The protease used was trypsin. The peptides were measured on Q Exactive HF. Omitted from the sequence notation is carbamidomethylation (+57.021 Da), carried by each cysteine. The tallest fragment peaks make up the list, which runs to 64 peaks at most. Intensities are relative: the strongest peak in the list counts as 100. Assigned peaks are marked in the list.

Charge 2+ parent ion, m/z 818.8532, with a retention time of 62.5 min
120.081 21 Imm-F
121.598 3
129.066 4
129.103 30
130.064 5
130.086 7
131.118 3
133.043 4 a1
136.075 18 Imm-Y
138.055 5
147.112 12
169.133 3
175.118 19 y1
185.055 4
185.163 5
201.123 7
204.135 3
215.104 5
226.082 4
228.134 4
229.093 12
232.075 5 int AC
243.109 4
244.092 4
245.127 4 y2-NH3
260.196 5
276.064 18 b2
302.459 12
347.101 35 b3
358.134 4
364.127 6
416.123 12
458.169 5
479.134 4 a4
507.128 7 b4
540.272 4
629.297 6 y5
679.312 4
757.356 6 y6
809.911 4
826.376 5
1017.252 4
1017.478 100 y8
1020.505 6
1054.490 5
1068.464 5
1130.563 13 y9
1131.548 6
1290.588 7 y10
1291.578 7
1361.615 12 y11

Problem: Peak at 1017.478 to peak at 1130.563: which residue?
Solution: The match is leucine or isoleucine (L/I): gap 113.085, residue mass 113.084.

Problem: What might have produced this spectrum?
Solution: CDACLPYQYGFSR
How sure: good, 90%

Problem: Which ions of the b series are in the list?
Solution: b2, b3 and b4.